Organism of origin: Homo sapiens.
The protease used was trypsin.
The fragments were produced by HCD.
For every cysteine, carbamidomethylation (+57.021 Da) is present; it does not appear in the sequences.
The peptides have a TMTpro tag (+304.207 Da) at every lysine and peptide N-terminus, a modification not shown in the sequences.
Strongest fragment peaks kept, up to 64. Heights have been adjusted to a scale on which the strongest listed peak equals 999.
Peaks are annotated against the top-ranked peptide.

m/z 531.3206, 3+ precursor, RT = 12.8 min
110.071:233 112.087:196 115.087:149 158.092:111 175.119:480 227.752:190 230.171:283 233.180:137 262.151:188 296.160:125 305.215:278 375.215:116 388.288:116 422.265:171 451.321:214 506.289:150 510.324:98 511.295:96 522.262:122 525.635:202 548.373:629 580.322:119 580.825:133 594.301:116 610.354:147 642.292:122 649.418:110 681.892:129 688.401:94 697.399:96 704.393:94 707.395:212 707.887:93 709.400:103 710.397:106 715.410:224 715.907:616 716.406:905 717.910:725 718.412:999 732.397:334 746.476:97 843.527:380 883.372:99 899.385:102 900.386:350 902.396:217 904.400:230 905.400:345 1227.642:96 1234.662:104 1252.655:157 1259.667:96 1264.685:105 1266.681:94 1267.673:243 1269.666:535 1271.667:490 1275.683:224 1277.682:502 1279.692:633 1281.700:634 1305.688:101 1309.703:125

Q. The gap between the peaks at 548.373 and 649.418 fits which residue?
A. gap=101.045; residue=threonine (T); residue mass=101.048

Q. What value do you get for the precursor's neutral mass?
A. The value is 1590.940 Da, the product of (m/z − 1.00728) and 3.

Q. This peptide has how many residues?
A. Residues: 10.

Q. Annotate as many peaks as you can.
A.
y1: 451.321
y2: 548.373
y3: 649.418
y4: 746.476
y5: 843.527
y5 2+: 422.265
b3: 506.289
b5 2+: 375.215
b5-NH3: 732.397
imm. R-NH3: 112.087
cleaved tag: 305.215

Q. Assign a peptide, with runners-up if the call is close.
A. GSGSRPPTPK
Match probability: 99%

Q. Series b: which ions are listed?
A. b3 and b5.

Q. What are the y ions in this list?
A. y1, y2, y3, y4 and y5.

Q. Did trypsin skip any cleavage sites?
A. No.